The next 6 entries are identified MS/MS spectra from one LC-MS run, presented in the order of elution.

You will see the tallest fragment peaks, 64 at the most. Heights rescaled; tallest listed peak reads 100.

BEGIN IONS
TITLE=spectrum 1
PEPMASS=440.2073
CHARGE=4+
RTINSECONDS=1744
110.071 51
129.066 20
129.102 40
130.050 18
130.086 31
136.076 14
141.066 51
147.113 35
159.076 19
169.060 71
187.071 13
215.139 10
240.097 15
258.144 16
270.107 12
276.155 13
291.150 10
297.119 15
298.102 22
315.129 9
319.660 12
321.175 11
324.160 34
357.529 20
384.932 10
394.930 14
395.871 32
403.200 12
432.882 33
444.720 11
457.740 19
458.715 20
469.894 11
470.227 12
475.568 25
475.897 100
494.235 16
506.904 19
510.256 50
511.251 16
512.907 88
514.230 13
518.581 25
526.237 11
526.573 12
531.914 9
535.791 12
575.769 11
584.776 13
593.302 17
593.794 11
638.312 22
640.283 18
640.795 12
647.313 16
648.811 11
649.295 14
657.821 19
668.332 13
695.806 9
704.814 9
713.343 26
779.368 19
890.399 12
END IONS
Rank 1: EGEQEDRPGLHAYEK - very high, 99%
Stretches of unproven order: E1-G2, E3-Q4, P8-L10, A12-Y13
Fragment assignments: 110.071 is imm H, 129.102 is y1-H2O, 130.086 is y1-NH3, 136.076 is imm Y, 147.113 is y1, 159.076 is a2, 169.060 is b2-H2O, 187.071 is b2, 258.144 is y2-H2O, 276.155 is y2, 297.119 is int GEQ-H2O, 298.102 is b3-H2O, 315.129 is int GEQ, 324.160 is y5++, 357.529 is y9+++, 395.871 is y10+++, 457.740 is y8++, 510.256 is y4, 535.791 is y9++, 593.302 is y10++, 647.313 is y5, 657.821 is y11++, 713.343 is y12-NH3++

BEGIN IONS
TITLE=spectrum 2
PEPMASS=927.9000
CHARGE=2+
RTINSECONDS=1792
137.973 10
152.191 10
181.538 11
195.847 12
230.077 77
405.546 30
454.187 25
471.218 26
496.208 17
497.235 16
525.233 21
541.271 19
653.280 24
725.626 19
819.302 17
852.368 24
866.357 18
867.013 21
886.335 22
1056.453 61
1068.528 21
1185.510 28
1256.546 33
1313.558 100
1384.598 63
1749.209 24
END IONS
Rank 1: DNLGAAGAEEEQEEHQK - high, 90%
Stretches of unproven order: D1-N2, L3-A5, A8-E9, E10-Q12, E14-K17
Fragment assignments: 230.077 is b2, 454.187 is b5-NH3, 471.218 is b5, 525.233 is b6-NH3, 541.271 is y4, 653.280 is b8-NH3, 1056.453 is y8, 1185.510 is b12, 1256.546 is y10, 1313.558 is y11, 1384.598 is y12

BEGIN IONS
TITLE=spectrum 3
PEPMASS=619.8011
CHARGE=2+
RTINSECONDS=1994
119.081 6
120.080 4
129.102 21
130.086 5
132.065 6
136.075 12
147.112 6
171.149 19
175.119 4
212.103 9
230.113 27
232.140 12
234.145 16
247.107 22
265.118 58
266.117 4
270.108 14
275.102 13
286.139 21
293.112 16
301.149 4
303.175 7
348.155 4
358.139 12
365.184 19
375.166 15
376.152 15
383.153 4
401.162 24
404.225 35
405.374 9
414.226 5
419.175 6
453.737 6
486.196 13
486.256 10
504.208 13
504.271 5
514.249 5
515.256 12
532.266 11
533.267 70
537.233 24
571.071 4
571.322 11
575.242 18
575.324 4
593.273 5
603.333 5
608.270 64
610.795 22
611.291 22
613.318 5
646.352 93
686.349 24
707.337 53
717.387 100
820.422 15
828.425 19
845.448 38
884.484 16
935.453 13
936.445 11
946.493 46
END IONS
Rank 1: Q(+0.98)YTQAIETAGR - very high, 99%
Stretches of unproven order: Q1-Y2
Fragment assignments: 136.075 is imm Y, 175.119 is y1, 212.103 is int TQ-H2O, 230.113 is int TQ, 232.140 is y2, 265.118 is a2, 275.102 is b2-H2O, 293.112 is b2, 301.149 is int TQA, 303.175 is y3, 376.152 is b3-H2O, 404.225 is y4, 414.226 is y8-H2O++, 504.208 is b4-H2O, 515.256 is y5-H2O, 533.267 is y5, 575.242 is b5-H2O, 610.795 is precursor-H2O++, 611.291 is precursor-NH3++, 646.352 is y6, 717.387 is y7, 828.425 is y8-NH3, 845.448 is y8, 946.493 is y9

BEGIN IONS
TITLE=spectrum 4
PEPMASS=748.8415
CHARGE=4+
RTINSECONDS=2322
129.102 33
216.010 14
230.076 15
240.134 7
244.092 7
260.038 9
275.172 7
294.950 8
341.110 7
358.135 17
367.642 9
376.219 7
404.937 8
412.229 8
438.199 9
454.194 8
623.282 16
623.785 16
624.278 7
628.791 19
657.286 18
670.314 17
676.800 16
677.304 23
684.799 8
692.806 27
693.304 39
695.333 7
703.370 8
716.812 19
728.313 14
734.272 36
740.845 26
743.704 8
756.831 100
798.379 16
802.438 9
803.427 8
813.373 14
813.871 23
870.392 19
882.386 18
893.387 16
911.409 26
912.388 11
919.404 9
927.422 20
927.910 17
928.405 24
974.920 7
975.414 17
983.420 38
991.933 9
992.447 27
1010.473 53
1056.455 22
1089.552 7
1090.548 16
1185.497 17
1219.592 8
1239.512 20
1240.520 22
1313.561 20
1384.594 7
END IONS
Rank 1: KEGPGPEDTVQDNLGAAGAEEEQEEHQK - very high, 99%
Stretches of unproven order: E2-G3, P4-E7, D8-T9, G18-A19, Q27-K28
Fragment assignments: 129.102 is y1-H2O, 230.076 is int DN, 240.134 is b2-H2O, 244.092 is int QD, 275.172 is y2, 358.135 is int QDN, 412.229 is y3, 657.286 is y11++, 670.314 is y5, 692.806 is y12++, 693.304 is y12++ isotope, 695.333 is b7, 716.812 is y27++++, 728.313 is y13++, 740.845 is b14++, 756.831 is y14++, 798.379 is y6, 813.373 is y15++, 813.871 is y15++ isotope, 870.392 is y16++, 893.387 is y25+++, 911.409 is b9, 919.404 is y17-NH3++, 927.422 is y7, 927.910 is y17++, 928.405 is y17++ isotope, 983.420 is y18-NH3++, 991.933 is y18++, 1010.473 is b10, 1056.455 is y8, 1185.497 is y9, 1239.512 is y10-NH3, 1240.520 is y10-NH3 isotope, 1313.561 is y11, 1384.594 is y12

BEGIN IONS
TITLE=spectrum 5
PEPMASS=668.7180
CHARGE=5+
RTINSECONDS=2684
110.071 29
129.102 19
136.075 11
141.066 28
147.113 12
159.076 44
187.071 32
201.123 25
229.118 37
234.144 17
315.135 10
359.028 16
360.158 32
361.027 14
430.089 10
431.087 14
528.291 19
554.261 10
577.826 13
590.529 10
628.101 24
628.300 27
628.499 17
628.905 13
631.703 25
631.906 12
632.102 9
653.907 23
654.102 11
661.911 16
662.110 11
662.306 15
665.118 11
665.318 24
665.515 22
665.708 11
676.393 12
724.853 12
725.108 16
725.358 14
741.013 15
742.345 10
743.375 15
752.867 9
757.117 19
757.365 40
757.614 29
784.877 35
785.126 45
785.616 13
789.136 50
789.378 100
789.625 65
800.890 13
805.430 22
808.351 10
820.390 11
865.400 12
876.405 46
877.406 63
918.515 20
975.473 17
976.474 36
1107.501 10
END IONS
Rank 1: GEQEDRPGLHAYEKEDSDEVHLEELSLSK - high, 90%
Stretches of unproven order: G1-E2, Q3-H10, A11-K14, S17-E19, E24-L27
Fragment assignments: 110.071 is imm H, 129.102 is y1-H2O, 136.075 is imm Y, 147.113 is y1, 159.076 is a2, 187.071 is b2, 234.144 is y2, 528.291 is y9++, 577.826 is y10++, 665.118 is precursor-H2O^5, 665.318 is precursor-NH3^5, 665.515 is precursor-NH3^5 isotope, 676.393 is y6, 741.013 is y19+++, 743.375 is y13++, 800.890 is y14++, 805.430 is y7, 865.400 is y15++, 918.515 is y8

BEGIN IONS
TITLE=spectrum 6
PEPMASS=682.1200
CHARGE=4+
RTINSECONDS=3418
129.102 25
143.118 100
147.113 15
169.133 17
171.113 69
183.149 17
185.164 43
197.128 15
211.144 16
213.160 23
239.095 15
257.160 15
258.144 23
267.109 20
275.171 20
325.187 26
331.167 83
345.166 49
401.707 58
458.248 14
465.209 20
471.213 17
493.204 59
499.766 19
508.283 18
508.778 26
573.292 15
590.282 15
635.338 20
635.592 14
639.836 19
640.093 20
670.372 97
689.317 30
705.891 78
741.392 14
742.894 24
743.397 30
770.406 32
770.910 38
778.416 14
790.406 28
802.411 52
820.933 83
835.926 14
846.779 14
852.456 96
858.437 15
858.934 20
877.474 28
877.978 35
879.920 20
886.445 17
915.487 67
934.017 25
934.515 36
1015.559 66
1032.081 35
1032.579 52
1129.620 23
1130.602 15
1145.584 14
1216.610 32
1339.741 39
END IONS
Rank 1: VAPDEHPILLTEAPLNPKINREKM - high, 90%
Stretches of unproven order: V1-A2, P3-I8, P14-L15, P17-K18, I19-M24
Fragment assignments: 143.118 is a2, 171.113 is b2, 499.766 is y8-NH3++, 508.283 is y8++, 670.372 is y11++, 689.317 is int PDEHPI, 705.891 is y12++, 770.406 is y13++, 770.910 is y13++ isotope, 790.406 is y6, 820.933 is y14++, 852.456 is y22+++, 877.474 is y15++, 877.978 is y15++ isotope, 934.017 is y16++, 934.515 is y16++ isotope, 1015.559 is y8, 1129.620 is y9, 1339.741 is y11

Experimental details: Sample source (organism): Homo sapiens. Fragmented by HCD.